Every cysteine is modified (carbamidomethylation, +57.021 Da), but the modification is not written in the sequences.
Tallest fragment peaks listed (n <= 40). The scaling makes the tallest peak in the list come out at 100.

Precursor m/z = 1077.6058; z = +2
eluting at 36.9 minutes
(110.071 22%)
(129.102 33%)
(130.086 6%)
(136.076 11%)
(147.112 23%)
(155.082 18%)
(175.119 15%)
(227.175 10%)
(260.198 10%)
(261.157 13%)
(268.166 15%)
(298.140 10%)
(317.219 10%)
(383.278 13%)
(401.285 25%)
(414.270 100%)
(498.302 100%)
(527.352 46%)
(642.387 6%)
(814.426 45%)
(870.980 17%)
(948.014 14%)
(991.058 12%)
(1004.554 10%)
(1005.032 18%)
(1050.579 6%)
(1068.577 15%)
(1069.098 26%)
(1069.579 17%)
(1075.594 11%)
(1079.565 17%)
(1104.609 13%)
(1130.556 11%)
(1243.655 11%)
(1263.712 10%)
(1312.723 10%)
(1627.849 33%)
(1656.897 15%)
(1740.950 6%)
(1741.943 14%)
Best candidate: IIRN(deam)GIGIHEHASIDLPGIK, probability 0.99
Modifications: deamidation on N4
Molecular formula: C96H160N28O28
Monoisotopic mass: 2153.1957 Da
Error: +0.6 ppm
Source protein: DNA damage-binding protein 1 (DDB1, Q16531)
Location: 389-408
Residues whose order the peaks leave open: G5-E10, H11-A12, S13-I14
Marked peaks:
(110.071 22%) imm(H)
(129.102 33%) y1-H2O
(130.086 6%) y1-NH3
(136.076 11%) ?
(147.112 23%) y1
(155.082 18%) internal PG
(175.119 15%) ?
(227.175 10%) b2
(260.198 10%) y2
(261.157 13%) ?
(268.166 15%) internal LPG
(298.140 10%) ?
(317.219 10%) y3
(383.278 13%) b3
(401.285 25%) ?
(414.270 100%) y4
(498.302 100%) b4
(527.352 46%) y5
(642.387 6%) y6
(814.426 45%) b15^2+
(870.980 17%) b16^2+
(948.014 14%) b18^2+
(991.058 12%) ?
(1004.554 10%) b19^2+
(1005.032 18%) ?
(1050.579 6%) y10
(1068.577 15%) ?
(1069.098 26%) parent-NH3^2+
(1069.579 17%) ?
(1075.594 11%) ?
(1079.565 17%) ?
(1104.609 13%) b10
(1130.556 11%) ?
(1243.655 11%) ?
(1263.712 10%) ?
(1312.723 10%) b12
(1627.849 33%) b15
(1656.897 15%) y16
(1740.950 6%) b16
(1741.943 14%) ?

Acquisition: The analysed material came from Homo sapiens. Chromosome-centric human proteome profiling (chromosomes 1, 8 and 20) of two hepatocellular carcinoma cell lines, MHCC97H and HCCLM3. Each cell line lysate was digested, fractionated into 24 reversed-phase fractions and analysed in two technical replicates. Fragmented by HCD.